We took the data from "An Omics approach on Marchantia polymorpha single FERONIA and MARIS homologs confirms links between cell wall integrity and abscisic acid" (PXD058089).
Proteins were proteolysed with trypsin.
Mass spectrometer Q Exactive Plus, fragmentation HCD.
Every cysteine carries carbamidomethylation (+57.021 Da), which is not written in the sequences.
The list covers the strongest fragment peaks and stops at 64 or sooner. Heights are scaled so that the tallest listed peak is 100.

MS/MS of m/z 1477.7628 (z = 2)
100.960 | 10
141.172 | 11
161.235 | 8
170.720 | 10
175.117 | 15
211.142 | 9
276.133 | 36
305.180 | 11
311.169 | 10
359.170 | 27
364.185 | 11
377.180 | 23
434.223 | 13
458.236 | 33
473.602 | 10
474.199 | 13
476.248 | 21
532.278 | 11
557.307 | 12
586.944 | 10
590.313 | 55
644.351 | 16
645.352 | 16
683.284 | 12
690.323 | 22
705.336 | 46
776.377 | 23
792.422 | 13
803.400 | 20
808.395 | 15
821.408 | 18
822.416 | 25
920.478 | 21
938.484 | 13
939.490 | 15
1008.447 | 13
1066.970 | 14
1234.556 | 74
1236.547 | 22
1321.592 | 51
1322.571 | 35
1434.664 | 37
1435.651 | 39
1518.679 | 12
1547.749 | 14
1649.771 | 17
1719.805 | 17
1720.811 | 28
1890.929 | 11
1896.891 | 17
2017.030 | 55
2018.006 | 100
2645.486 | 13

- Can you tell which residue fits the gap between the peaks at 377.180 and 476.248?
  Here the gap is 99.068, a match for valine (V) with its residue mass of 99.068.

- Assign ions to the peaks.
  211.142 internal LP, 276.133 b2, 305.180 y3, 359.170 b3-H2O, 364.185 internal SYL, 377.180 b3, 434.223 y4, 458.236 b4-H2O, 476.248 b4, 557.307 b5-H2O, 590.313 y6, 705.336 y7, 776.377 y8, 808.395 b7-NH3, 920.478 b8-H2O, 938.484 b8, 939.490 b8+i, 1008.447 y10, 1234.556 y12, 1321.592 y13, 1434.664 y14, 1547.749 y15, 1719.805 y17, 1720.811 y17+i, 2017.030 y20

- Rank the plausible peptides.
  FQTVVSYLPTVATILSPETMAN[+0.9840]GVETGK 99%

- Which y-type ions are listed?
  y3, y4, y6, y7, y8, y10, y12, y13, y14, y15, y17 and y20.

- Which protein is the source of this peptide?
  ATP synthase subunit gamma, mitochondrial (Mp_7g05150, A0AAF6BWB4), residues 212 to 239 (not unique: other genes encoding it, 2).

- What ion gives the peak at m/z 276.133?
  That's b2 at m/z 276.133, in other words the first 2 residues (FQ), charge 1+.

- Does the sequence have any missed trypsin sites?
  Zero missed sites.